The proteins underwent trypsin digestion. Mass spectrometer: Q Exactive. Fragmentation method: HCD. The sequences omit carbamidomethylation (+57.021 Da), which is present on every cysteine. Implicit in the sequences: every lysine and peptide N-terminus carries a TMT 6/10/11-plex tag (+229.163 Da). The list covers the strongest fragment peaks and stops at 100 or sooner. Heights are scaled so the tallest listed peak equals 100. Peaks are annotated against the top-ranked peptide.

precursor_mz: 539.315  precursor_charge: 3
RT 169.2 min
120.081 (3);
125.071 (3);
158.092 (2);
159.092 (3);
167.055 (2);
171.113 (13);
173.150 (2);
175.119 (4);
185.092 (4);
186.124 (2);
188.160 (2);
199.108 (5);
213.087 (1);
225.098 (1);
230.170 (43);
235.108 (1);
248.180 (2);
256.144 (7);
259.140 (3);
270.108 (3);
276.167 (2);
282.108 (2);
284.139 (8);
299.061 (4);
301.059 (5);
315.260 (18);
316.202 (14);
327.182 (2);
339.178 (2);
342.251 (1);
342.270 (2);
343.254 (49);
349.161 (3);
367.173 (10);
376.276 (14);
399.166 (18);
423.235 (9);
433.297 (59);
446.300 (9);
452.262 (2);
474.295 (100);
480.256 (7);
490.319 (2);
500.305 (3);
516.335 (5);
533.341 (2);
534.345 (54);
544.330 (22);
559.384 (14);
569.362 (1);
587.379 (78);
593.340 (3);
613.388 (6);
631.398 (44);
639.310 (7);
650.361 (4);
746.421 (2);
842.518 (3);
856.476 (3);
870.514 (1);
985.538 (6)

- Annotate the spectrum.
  [(376.276, "y1 +K"), (433.297, "y2 +G"), (534.345, "y3 +T"), (631.398, "y4 +P"), (316.202, "y4²⁺"), (746.421, "y5 +D"), (343.254, "b1 +I"), (474.295, "b2 +M"), (587.379, "b3 +L"), (870.514, "b5 +PW"), (985.538, "b6 +D"), (516.335, "y3-H2O"), (613.388, "y4-H2O"), (315.260, "a1"), (446.300, "a2"), (559.384, "a3"), (842.518, "a5"), (171.113, "internal PT-CO"), (185.092, "internal DP-CO"), (199.108, "internal PT"), (213.087, "internal DP"), (256.144, "internal PW-CO"), (284.139, "internal PW"), (399.166, "internal PWD"), (159.092, "immonium W"), (230.170, "tag ion")]

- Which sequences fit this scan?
  IMLPWDPTGK
Conf.: 0.99

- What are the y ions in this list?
  y1, y2, y3, y4 and y5.